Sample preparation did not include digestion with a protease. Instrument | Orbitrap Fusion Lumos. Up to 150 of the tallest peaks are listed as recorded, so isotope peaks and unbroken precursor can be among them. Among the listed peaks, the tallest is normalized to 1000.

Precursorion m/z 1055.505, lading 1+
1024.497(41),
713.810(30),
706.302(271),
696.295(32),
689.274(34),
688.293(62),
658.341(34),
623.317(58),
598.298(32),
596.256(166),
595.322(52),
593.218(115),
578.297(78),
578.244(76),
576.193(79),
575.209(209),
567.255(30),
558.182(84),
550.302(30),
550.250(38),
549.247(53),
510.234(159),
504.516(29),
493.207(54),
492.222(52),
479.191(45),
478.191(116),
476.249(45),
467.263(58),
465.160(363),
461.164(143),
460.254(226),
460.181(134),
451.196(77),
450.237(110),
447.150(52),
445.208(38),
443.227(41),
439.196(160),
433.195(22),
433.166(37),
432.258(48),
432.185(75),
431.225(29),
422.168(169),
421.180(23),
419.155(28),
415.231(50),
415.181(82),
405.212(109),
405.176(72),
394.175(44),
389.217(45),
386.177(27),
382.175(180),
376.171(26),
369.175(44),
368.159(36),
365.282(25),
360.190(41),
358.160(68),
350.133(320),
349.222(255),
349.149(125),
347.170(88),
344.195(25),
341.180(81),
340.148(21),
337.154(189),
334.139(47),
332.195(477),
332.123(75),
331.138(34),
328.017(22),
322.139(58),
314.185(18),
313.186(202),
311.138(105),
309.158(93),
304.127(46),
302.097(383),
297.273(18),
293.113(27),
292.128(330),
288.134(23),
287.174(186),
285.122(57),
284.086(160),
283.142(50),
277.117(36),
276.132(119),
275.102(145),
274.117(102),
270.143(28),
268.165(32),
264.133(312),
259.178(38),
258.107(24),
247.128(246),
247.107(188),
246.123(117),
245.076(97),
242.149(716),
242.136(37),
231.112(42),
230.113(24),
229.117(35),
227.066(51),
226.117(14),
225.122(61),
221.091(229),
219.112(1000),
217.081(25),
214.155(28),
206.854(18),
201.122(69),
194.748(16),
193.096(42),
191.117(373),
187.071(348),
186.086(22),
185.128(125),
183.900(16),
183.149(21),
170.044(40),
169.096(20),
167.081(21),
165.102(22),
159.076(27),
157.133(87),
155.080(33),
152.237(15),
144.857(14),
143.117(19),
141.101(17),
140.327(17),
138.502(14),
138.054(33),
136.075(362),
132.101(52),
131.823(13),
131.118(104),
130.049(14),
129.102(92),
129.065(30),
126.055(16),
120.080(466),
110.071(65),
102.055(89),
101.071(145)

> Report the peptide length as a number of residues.
The peptide is 9 residues long.

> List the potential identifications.
FAIQYGEDL
Estimated probability: 0.99
Close rivals: nothing close

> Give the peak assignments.
101.071 -> imm Q; 102.055 -> imm E; 120.080 -> imm F; 132.101 -> y1; 136.075 -> imm Y; 191.117 -> a2; 219.112 -> b2; 229.117 -> y2-H2O; 247.128 -> y2; 284.086 -> int. GED-H2O; 302.097 -> int. GED; 313.186 -> int. AIQ; 332.123 -> int. YGE-H2O; 332.195 -> b3; 349.149 -> int. QYG; 350.133 -> int. YGE; 358.160 -> y3-H2O; 376.171 -> y3; 405.212 -> int. IQY; 415.181 -> y4-H2O; 432.258 -> a4; 433.195 -> y4; 443.227 -> b4-NH3; 460.254 -> b4; 465.160 -> int. YGED; 476.249 -> int. AIQY; 478.191 -> int. QYGE; 479.191 -> int. QYGE isotope; 578.244 -> y5-H2O; 595.322 -> a5; 596.256 -> y5; 623.317 -> b5; 706.302 -> y6-H2O